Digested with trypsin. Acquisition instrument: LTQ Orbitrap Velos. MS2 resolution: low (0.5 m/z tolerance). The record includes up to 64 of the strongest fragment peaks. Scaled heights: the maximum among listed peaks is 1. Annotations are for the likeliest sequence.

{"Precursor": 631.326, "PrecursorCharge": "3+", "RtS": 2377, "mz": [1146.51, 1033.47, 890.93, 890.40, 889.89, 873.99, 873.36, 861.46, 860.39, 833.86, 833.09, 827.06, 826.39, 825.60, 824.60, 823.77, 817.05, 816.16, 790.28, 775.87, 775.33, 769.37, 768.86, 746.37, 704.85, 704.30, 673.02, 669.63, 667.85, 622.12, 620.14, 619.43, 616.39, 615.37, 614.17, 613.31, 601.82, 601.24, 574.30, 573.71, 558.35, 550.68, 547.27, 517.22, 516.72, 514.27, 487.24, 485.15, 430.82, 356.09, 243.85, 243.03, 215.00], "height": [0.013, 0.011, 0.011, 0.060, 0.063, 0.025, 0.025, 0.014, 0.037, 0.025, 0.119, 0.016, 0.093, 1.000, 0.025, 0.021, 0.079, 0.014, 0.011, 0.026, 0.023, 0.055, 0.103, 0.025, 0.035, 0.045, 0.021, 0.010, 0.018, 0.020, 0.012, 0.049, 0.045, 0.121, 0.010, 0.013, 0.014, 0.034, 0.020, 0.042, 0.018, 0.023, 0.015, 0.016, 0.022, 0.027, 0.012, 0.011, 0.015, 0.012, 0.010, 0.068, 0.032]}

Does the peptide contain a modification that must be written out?
No modifications to list.

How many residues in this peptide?
Number of residues: 16.

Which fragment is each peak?
  615.37 y6
  746.37 y7 +M
  860.39 y8 +N
  704.30 y12^2+
  768.86 y13^2+ +E
  825.60 y14^2+ +L
  550.68 y14^3+
  889.89 y15^2+ +E
  243.03 b2 +IE
  516.72 b8^2+
  1146.51 b9 +N
  573.71 b9^2+
  823.77 b14^2+
  873.36 b15^2+ +V
  215.00 a2
  616.39 y6 13C
  861.46 y8 13C

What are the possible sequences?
{"IELEDRFENMGAQLVK": "99%"}